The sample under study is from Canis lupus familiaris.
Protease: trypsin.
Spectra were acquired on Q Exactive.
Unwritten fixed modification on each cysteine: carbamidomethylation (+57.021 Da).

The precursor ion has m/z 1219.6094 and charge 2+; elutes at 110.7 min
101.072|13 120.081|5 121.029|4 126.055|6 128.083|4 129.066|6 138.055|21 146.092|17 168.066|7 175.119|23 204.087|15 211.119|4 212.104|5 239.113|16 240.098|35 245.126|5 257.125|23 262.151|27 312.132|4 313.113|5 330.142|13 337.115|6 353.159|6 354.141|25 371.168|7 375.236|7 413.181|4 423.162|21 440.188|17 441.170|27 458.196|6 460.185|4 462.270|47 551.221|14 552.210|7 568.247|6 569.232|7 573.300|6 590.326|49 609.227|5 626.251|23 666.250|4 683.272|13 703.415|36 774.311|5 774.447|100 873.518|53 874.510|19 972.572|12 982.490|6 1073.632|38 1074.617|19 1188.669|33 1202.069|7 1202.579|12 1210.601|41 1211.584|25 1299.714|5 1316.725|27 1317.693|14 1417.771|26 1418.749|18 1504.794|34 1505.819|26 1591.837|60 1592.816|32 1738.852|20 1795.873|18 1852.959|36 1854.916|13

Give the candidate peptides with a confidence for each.
QQNSQGGFSSTQDTVVALQSLSR
Probability correct: 90%

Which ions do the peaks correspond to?
101.07: a1, 120.08: Imm-F, 175.12: y1, 239.11: b2-H2O, 240.10: b2-NH3, 245.13: y2-NH3, 257.13: b2, 262.15: y2, 312.13: int QNS-H2O, 330.14: int QNS, 353.16: b3-H2O, 354.14: b3-NH3, 371.17: b3, 375.24: y3, 440.19: b4-H2O, 441.17: b4-NH3, 458.20: b4, 462.27: y4, 568.25: b5-H2O, 569.23: b5-NH3, 573.30: y5-NH3, 590.33: y5, 626.25: b6-NH3, 683.27: b7-NH3, 703.42: y6, 774.45: y7, 873.52: y8, 972.57: y9, 982.49: y19-NH3²⁺, 1073.63: y10, 1188.67: y11, 1210.60: p-H2O²⁺, 1316.73: y12, 1417.77: y13, 1504.79: y14, 1591.84: y15, 1852.96: y18